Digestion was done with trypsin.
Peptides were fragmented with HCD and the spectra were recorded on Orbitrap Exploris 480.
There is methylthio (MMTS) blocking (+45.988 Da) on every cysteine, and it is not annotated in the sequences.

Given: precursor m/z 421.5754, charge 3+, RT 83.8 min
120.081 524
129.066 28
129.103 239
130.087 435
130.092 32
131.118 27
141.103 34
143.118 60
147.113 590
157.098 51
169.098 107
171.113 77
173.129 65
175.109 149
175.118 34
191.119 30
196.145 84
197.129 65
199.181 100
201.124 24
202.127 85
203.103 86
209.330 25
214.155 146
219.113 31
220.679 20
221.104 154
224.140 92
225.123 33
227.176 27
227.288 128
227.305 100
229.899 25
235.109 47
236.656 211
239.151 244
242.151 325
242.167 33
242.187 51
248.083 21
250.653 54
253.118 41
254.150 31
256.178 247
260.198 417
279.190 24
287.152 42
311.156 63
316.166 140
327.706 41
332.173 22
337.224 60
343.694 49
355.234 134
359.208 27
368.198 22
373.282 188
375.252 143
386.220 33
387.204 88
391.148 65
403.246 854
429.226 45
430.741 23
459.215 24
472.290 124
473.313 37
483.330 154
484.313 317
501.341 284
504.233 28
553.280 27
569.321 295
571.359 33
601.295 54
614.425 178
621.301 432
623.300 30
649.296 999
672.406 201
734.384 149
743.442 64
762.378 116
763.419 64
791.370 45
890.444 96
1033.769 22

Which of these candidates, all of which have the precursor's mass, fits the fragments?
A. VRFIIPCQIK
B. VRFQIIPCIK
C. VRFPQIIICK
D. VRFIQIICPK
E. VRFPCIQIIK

VRFPCIQIIK, candidate E. Count the b and y ions that match: 6 for A, 6 for B, 8 for C, 5 for D and 14 for E.

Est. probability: 0.99
Peak assignments: 649.296 is b5+ | 403.246 is b3+ | 147.113 is y1+ | 120.081 is b2-NH3++ | 130.087 is y1-NH3+ | 621.301 is a5+ | 260.198 is y2+ | 242.151 is IQ internal | 484.313 is y4-NH3+ | 501.341 is y4+ | 256.178 is b2+ | 239.151 is b2-NH3+ | 129.103 is y1-H2O+ | 373.282 is y3+ | 614.425 is y5+ | 483.330 is y4-H2O+ | 734.384 is a6+ | 214.155 is IQ-CO internal | 375.252 is a3+ | 355.234 is IQI internal | 762.378 is b6+ | 199.181 is II-CO internal | 890.444 is b7+ | 202.127 is b3++ | 391.148 is CIQ internal | 763.419 is y6+ | 250.653 is b4++ | 242.187 is y2-H2O+ | 386.220 is b3-NH3+ | 504.233 is CIQI internal | 227.176 is II internal | 430.741 is y7++